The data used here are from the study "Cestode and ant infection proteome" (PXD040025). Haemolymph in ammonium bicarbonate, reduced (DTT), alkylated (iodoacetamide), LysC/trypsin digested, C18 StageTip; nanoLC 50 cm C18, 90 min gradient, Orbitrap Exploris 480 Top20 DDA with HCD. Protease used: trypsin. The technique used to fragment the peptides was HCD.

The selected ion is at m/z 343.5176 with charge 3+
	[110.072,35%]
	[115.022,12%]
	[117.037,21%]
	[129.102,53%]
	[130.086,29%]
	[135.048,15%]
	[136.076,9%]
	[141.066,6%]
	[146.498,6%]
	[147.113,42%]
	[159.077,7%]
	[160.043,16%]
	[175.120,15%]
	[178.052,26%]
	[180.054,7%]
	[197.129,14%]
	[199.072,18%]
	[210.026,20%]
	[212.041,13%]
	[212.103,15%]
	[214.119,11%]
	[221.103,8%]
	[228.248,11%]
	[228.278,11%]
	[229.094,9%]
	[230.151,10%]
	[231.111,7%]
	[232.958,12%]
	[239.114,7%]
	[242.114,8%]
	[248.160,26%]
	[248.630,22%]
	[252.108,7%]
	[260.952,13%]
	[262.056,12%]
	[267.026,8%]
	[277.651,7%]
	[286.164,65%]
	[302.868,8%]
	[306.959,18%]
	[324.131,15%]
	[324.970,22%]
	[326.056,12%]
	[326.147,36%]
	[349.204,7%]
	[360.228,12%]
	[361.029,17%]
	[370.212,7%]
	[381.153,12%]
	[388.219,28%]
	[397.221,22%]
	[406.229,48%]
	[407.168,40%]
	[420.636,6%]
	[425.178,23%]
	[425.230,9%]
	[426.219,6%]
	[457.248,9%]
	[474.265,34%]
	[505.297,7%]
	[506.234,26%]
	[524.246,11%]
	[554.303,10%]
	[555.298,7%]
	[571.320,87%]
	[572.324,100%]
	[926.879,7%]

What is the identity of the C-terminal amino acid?
Lysine, symbol K.

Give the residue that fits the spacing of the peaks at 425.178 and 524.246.
A gap of 99.068 fits valine (V), residue mass 99.068.

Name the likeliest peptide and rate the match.
DAHTVVGTTK
ID confidence: 0.99

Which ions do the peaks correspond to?
ion	m/z
y_1-H2O	129.102
y_4	406.229
y_1	147.113
b_4-H2O	407.168
H immonium	110.072
y_1-NH3	130.086
y_4-H2O	388.219
y_2	248.160
b_5-H2O	506.234
b_4	425.178
b_3	324.131
b_5	524.246
y_2-H2O	230.151
a_2	159.077
y_5	505.297
y_3	349.204

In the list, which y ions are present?
y1, y2, y3, y4 and y5.

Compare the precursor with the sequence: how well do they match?
Computed m/z 343.5172, giving +1.1 ppm error.

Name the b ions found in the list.
b3, b4 and b5.

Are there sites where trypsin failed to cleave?
Zero missed sites.